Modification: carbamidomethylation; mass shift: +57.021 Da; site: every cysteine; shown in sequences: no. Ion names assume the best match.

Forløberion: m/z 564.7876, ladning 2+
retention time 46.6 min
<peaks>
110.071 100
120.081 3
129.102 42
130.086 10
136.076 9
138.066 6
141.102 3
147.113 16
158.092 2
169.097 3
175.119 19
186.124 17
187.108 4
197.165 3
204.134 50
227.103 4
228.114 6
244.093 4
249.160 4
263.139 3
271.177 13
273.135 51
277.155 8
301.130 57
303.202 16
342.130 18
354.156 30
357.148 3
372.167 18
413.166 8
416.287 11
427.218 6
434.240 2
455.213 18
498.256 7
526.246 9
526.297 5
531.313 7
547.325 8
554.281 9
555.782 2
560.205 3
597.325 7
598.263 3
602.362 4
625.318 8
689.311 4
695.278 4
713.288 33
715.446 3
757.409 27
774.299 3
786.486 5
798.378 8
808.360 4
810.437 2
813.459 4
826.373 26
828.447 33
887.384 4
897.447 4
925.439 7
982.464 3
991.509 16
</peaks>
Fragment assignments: 147.113 (y1) | 204.134 (y2) | 303.202 (y3) | 416.287 (y4) | 531.313 (y5) | 757.409 (y7) | 828.447 (y8) | 991.509 (y9) | 301.130 (b2) | 372.167 (b3) | 598.263 (b5) | 713.288 (b6) | 357.148 (b6^2) | 826.373 (b7) | 925.439 (b8) | 982.464 (b9) | 129.102 (y1-H2O) | 130.086 (y1-NH3) | 186.124 (y2-H2O) | 187.108 (y2-NH3) | 810.437 (y8-H2O) | 354.156 (b3-H2O) | 695.278 (b6-H2O) | 808.360 (b7-H2O) | 273.135 (a2) | 798.378 (a7) | 897.447 (a8) | 555.782 (prec-H2O^2) | 141.102 (internal AP-CO) | 169.097 (internal AP) | 227.103 (internal PE) | 342.130 (internal PED) | 413.166 (internal APED) | 455.213 (internal PEDL) | 554.281 (internal PEDLV) | 110.071 (immonium H) | 136.076 (immonium Y)
First choice: HYAPEDLVGK
P(correct): 99%
Mods: none
Elemental formula: C51H77N13O16
Monoisotopic mass: 1127.5611 Da
Intensity explained: 82%
Bond coverage: 8 of 9
Observed mass: 1127.561 Da
Stretches of unproven order: P4-E5

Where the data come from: The digest was prepared with trypsin. Note that the data were acquired on Orbitrap Exploris 480 with HCD fragmentation.